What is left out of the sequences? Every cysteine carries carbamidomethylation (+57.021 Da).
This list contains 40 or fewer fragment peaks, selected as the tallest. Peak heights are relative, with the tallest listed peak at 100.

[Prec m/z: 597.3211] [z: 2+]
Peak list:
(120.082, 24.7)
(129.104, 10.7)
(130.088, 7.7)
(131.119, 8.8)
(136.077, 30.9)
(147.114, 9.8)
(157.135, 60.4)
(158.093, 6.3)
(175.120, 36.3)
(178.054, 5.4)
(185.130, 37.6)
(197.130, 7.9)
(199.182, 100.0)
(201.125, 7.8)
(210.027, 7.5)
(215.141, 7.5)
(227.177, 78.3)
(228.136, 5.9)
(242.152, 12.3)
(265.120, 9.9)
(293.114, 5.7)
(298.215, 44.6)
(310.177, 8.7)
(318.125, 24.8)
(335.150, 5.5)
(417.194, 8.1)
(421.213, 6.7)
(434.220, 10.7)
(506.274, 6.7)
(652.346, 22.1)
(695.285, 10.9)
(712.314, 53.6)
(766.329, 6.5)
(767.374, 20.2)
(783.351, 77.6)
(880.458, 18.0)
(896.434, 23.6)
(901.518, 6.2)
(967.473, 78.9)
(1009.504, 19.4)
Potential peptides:
  IIAIAN[Deamidated]YVCR (confidence 0.85)
  something unlisted (confidence 0.15)
Formula: C53H88N14O15S
Calculated monoisotopic mass: 1192.6274 Da
Precursor error: +0.2 ppm
Species: Homo sapiens
Observed mass: 1192.628 Da
Assigned peaks: [(136.08, "immonium Y"), (157.14, "int IA-CO"), (158.09, "y1-NH3"), (175.12, "y1"), (185.13, "int IA"), (199.18, "a2"), (227.18, "b2"), (298.22, "b3"), (318.13, "y2-NH3"), (335.15, "y2"), (417.19, "y3-NH3"), (434.22, "y3"), (695.29, "y5-NH3"), (712.31, "y5"), (766.33, "y6-NH3"), (783.35, "y6"), (896.43, "y7"), (967.47, "y8")]

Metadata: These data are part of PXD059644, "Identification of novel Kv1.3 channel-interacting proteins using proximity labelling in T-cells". The sample was sourced from Homo sapiens. Experimental condition: strain: Jurkat clone E6-1; material: cells; medium: RPMI-1640 with 10% FBS. Digestion of the proteins employed trypsin. Measurements were performed with Q Exactive as the instrument. Peaks come from MaxQuant's processed lists, in which most multiply charged fragments are given as 1+.